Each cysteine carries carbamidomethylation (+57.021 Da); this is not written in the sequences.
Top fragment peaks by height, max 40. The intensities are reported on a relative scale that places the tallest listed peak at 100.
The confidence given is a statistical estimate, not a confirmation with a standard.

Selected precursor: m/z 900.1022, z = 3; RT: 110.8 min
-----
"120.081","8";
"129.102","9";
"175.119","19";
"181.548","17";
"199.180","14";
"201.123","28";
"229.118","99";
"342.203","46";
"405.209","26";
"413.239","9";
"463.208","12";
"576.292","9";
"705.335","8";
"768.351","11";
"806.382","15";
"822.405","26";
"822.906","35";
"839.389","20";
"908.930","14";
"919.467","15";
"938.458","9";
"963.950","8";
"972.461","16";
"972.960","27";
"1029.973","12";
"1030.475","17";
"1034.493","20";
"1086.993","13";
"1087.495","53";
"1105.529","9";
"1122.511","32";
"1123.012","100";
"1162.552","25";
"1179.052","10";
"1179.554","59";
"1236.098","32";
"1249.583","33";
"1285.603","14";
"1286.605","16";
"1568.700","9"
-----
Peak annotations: 120.081 is imm F, 175.119 is y1, 201.123 is a2, 229.118 is b2, 342.203 is b3, 405.209 is y3, 768.351 is y6, 822.405 is y14(2+), 822.906 is y14(2+) isotope, 839.389 is y7, 938.458 is y8, 963.950 is y17-NH3(2+), 972.461 is y17(2+), 972.960 is y17(2+) isotope, 1029.973 is y18(2+), 1030.475 is y18(2+) isotope, 1086.993 is y19(2+), 1122.511 is y20(2+), 1179.052 is y21(2+), 1285.603 is y11, 1286.605 is y11 isotope
Best candidate: VEIIANDQGN(deam)RTTPSYVAFTDTER, probability 0.85
Modified residues: deamidation on N10
Error: -1.3 ppm

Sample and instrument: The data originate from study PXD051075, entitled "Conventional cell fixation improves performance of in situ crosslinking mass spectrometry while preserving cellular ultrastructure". Species in the dataset: Escherichia coli and Homo sapiens. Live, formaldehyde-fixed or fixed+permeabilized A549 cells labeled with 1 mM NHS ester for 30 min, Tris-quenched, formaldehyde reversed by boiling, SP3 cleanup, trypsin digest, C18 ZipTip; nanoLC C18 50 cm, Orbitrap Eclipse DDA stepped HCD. The sample: strain: A549; material: cells; treatment: no fixation; dose: 1 mM labeling reagent; time: 30 min labeling; medium: Ham's F-12K with 10% FBS. enzyme=trypsin. Acquired on Orbitrap Eclipse with HCD.